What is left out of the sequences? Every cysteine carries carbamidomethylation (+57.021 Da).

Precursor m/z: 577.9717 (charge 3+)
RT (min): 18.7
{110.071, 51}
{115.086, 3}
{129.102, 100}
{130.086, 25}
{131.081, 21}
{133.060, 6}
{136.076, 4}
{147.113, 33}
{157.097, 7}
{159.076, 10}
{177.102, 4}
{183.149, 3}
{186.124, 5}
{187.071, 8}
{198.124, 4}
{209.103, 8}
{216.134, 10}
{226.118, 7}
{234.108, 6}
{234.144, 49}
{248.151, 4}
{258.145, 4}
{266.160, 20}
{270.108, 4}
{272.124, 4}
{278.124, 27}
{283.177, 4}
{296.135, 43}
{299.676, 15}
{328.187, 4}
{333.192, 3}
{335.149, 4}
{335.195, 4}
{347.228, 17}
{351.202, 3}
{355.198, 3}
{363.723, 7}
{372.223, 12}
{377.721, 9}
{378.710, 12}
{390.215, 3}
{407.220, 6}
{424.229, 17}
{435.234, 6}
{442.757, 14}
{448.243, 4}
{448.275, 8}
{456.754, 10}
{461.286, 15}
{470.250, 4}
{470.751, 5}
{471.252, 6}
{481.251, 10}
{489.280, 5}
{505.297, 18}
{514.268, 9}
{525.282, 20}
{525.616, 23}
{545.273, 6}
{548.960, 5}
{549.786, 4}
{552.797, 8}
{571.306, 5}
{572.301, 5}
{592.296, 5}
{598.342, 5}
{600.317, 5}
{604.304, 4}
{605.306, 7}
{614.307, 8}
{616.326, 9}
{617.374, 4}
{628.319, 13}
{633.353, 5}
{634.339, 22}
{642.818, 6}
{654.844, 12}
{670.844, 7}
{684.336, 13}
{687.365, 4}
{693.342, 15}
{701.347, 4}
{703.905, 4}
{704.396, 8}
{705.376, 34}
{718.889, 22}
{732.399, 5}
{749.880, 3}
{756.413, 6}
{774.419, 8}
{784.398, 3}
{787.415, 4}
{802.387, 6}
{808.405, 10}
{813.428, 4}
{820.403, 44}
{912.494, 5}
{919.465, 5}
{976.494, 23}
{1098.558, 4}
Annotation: y1 +K at 147.113 | y2 +S at 234.144 | y3 +L at 347.228 | y4 +T at 448.275 | y5 +G at 505.297 | y6 +Q(deam) at 634.339 | y7 +A at 705.376 | y8 +D at 820.403 | y9 +V at 919.465 | y10 +G at 976.494 | y11 2+ +K at 552.797 | y13 2+ +GF at 654.844 | y14 2+ +K at 718.889 | y15 2+ +H at 787.415 | y15 3+ at 525.282 | y16 3+ +A at 548.960 | b2 +SA at 159.076 | b3 +H at 296.135 | b4 +K at 424.229 | b5 +G at 481.251 | b6 +F at 628.319 | b7 +K at 756.413 | b7 2+ at 378.710 | b8 +G at 813.428 | b8 2+ at 407.220 | b9 +V at 912.494 | b9 2+ at 456.754 | b10 2+ +D at 514.268 | b11 +A at 1098.558 | b11 2+ at 549.786 | b12 2+ +Q(deam) at 614.307 | b13 2+ +G at 642.818 | b14 2+ +T at 693.342 | b15 2+ +L at 749.880 | y1-H2O at 129.102 | y1-NH3 at 130.086 | y2-H2O at 216.134 | y6-H2O at 616.326 | y7-H2O at 687.365 | y8-H2O at 802.387 | b3-H2O at 278.124 | b9-NH3 2+ at 448.243 | b12-H2O 2+ at 605.306 | b14-H2O 2+ at 684.336 | b16-H2O 2+ at 784.398 | a2 at 131.081 | GV internal at 157.097 | KG internal at 186.124 | DA internal at 187.071 | AH internal at 209.103 | HK internal at 266.160 | GVD internal at 272.124 | KGF internal at 333.192 | GFKG internal at 390.215 | KGFK internal at 461.286 | HKGF internal at 470.250 | immonium H at 110.071 | y15 3+ isotope at 525.616
Peptide: SAHKGFKGVDAQ(deam)GTLSK (very high, 99%)
Mass error: -1.1 ppm; Intensity explained: 79%; Bonds covered: 16 of 16; Protein: Myelin basic protein (MBP, P02686); Species: Homo sapiens; Observed mass: 1730.893 Da

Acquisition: The sample comes from Homo sapiens. Sample conditions: clinical group: histologically normal; time: adult; material: spinal cord; extract: basic reversed-phase peptide fractionation; method: basic reversed-phase fractionation, LTQ Orbitrap Elite; fraction: 22. Protease used: trypsin. Peptides were fragmented with HCD.